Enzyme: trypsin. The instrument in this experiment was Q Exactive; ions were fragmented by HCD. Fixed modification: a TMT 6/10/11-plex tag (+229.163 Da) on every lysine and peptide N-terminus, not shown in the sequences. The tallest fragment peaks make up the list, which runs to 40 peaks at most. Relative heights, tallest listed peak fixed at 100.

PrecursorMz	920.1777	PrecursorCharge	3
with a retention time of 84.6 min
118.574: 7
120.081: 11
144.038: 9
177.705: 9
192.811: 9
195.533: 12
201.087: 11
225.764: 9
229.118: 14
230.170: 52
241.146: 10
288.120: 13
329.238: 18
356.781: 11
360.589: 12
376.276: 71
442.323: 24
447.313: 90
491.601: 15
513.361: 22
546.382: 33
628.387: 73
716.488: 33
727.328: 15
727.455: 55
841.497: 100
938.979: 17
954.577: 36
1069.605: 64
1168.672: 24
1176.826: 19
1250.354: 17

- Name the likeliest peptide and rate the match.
  1. VIADVNIDVESAEIDTEGLVAK (prob. 99%)

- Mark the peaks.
  * 201.087 = AE internal
* 229.118 = ID internal
* 230.170 = tag ion
* 288.120 = ESA internal
* 329.238 = b1
* 376.276 = y1
* 442.323 = b2
* 447.313 = y2
* 513.361 = b3
* 546.382 = y3
* 628.387 = b4
* 716.488 = y5
* 727.455 = b5
* 841.497 = b6
* 954.577 = b7
* 1069.605 = b8
* 1168.672 = b9

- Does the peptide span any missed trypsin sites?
  None present.

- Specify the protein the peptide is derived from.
  ACT domain-containing protein ACR (KIW84_066208, A0A9D4WHK6, Pisum sativum), residues 223 to 244.